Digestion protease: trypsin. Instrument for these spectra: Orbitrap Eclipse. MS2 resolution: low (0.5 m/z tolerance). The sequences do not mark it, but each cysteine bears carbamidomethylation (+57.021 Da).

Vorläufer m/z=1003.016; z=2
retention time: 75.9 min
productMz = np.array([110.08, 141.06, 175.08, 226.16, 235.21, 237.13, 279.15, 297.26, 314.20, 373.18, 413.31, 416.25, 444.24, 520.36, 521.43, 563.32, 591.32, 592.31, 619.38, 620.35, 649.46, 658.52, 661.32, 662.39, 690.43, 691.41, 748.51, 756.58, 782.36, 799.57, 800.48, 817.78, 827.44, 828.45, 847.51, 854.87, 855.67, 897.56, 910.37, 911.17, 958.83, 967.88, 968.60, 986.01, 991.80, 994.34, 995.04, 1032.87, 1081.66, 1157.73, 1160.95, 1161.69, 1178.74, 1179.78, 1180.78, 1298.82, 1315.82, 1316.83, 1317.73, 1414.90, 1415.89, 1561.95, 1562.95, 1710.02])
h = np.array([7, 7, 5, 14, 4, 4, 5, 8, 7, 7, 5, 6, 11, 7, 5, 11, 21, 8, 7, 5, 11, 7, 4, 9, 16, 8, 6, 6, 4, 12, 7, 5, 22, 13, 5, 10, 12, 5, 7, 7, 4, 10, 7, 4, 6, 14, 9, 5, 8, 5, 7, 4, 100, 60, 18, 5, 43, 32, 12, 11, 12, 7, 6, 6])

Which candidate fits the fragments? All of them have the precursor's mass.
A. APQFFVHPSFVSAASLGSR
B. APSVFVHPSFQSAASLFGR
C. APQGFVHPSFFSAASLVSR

Option A.

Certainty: 99%
Fragment matches:
110.08 Imm-H
141.06 a(2)
175.08 y(1)
279.15 b(3)-H2O
297.26 b(3)
416.25 a(4)
444.24 b(4)
563.32 a(5)
591.32 b(5)
592.31 b(5)+i
649.46 y(13)-H2O²⁺
658.52 y(13)²⁺
661.32 y(7)
662.39 a(6)
690.43 b(6)
691.41 b(6)+i
748.51 y(8)
799.57 a(7)
827.44 b(7)
828.45 b(7)+i
847.51 y(9)
854.87 y(16)²⁺
967.88 y(18)²⁺
994.34 parent-H2O²⁺
1081.66 y(11)
1161.69 y(12)-NH3
1178.74 y(12)
1179.78 y(12)+i
1298.82 y(13)-NH3
1315.82 y(13)
1316.83 y(13)+i
1414.90 y(14)
1415.89 b(13)
1561.95 y(15)
1562.95 y(15)+i